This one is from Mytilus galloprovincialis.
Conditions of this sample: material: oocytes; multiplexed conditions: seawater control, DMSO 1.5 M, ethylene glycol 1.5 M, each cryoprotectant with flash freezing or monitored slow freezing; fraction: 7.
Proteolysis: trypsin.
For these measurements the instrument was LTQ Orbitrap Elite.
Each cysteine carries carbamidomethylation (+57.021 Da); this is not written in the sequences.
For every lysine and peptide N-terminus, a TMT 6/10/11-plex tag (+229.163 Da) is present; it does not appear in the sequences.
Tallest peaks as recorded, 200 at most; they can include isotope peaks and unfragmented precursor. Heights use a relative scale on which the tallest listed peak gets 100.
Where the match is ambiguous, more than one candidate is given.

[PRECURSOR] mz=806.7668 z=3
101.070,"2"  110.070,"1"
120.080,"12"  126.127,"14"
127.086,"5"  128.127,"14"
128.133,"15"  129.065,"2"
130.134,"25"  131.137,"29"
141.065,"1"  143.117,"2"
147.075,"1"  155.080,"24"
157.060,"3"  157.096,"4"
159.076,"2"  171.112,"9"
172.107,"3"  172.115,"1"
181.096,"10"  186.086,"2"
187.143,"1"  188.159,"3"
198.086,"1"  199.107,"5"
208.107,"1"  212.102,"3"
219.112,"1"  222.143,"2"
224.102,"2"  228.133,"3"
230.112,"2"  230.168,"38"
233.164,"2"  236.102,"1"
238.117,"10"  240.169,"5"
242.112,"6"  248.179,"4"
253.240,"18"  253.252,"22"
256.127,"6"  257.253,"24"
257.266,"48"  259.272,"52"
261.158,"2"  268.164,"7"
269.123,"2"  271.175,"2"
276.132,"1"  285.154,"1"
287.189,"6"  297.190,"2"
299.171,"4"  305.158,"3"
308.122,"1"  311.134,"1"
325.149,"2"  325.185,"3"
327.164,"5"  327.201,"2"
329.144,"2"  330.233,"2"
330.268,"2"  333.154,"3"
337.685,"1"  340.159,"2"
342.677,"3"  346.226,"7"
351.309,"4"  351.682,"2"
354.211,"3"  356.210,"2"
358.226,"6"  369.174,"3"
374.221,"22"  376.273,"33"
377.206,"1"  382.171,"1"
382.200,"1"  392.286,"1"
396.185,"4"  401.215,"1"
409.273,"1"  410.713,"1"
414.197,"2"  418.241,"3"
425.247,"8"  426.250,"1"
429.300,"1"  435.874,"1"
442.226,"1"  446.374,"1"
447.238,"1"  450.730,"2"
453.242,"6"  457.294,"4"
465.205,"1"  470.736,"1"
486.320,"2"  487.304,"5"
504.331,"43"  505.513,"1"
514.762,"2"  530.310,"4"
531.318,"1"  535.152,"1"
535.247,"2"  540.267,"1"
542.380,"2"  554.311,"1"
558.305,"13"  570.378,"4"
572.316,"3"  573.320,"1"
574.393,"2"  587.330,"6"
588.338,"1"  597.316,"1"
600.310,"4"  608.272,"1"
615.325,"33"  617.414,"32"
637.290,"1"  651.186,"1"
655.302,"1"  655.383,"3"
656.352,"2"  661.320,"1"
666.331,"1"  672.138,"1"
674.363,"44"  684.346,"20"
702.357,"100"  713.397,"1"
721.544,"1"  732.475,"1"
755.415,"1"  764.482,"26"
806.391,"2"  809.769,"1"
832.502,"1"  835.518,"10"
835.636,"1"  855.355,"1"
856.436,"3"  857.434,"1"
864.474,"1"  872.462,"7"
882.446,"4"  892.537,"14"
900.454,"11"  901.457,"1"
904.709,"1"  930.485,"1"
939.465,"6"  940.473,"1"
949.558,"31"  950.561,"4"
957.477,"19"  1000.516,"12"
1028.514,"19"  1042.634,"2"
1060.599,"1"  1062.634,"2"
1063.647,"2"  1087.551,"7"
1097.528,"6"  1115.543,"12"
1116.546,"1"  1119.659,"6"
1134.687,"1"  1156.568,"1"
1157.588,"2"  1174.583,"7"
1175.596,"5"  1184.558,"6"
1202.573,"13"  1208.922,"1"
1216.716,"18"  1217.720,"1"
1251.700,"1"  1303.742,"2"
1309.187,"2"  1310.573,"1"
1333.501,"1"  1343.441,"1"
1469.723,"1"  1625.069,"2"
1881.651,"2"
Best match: GSPSGSPTGASSPGLGGAFLQK
Posterior probability: 0.99
Chemical formula: C100[13C]8H174N26[15N]2O34
Backbone bonds with an ion: 19 of 21
Neutral mass: 2417.279 Da
Residues whose order the peaks leave open: P3-S4, P7-T8
Fragment assignments: [(702.36, "b6"), (674.36, "a6"), (504.33, "y2"), (230.17, "intact tag"), (376.27, "y1"), (615.33, "b5"), (617.41, "y3"), (949.56, "y7"), (131.14, "reporter ion"), (764.48, "y4"), (130.13, "reporter ion"), (155.08, "internal-PG"), (374.22, "b2"), (684.35, "b6-H2O"), (1028.51, "b10"), (957.48, "b9"), (1216.72, "y10"), (128.13, "reporter ion"), (128.13, "reporter ion"), (892.54, "y6"), (126.13, "reporter ion"), (558.31, "b4"), (1202.57, "b12"), (1000.52, "a10"), (1115.54, "b11"), (120.08, "Imm-F"), (900.45, "b8"), (835.52, "y5"), (181.10, "internal-PT-H2O"), (238.12, "internal-PTG-H2O"), (171.11, "internal-GL"), (268.16, "internal-PGL"), (346.23, "a2"), (1087.55, "a11"), (872.46, "a8"), (1174.58, "a12"), (1184.56, "b12-H2O"), (1119.66, "y9"), (242.11, "internal-PSG"), (256.13, "internal-PTG"), (453.24, "internal-PGLGGA"), (287.19, "b1"), (939.47, "b9-H2O"), (587.33, "a5"), (1097.53, "b11-H2O"), (487.30, "y2-NH3"), (127.09, "internal-PG-CO"), (199.11, "internal-PT"), (1175.60, "a12 M+1"), (327.16, "internal-PTGA"), (299.17, "internal-LGGA"), (530.31, "a4"), (882.45, "b8-H2O"), (950.56, "y7 M+1"), (325.19, "internal-PGLG"), (333.15, "internal-GGAF"), (212.10, "internal-TGA-H2O"), (228.13, "internal-GLG"), (1062.63, "y8"), (233.16, "internal-FL-CO"), (186.09, "internal-GGA"), (129.07, "internal-GA"), (486.32, "y2-H2O"), (224.10, "internal-PSG-H2O"), (101.07, "Imm-Q"), (159.08, "internal-TG"), (1303.74, "y11"), (414.20, "internal-PTGAS"), (329.14, "internal-SPSG"), (143.12, "internal-GL-CO"), (356.21, "b2-H2O"), (261.16, "internal-FL"), (230.11, "internal-TGA"), (219.11, "internal-AF"), (531.32, "a4 M+1"), (141.07, "internal-TG-H2O"), (1469.72, "b15"), (1217.72, "y10 M+1"), (940.47, "b9-H2O M+1"), (285.15, "internal-GLGG"), (172.12, "internal-GL M+1"), (276.13, "internal-GAF"), (597.32, "b5-H2O"), (1116.55, "b11 M+1"), (588.34, "a5 M+1"), (901.46, "b8 M+1")]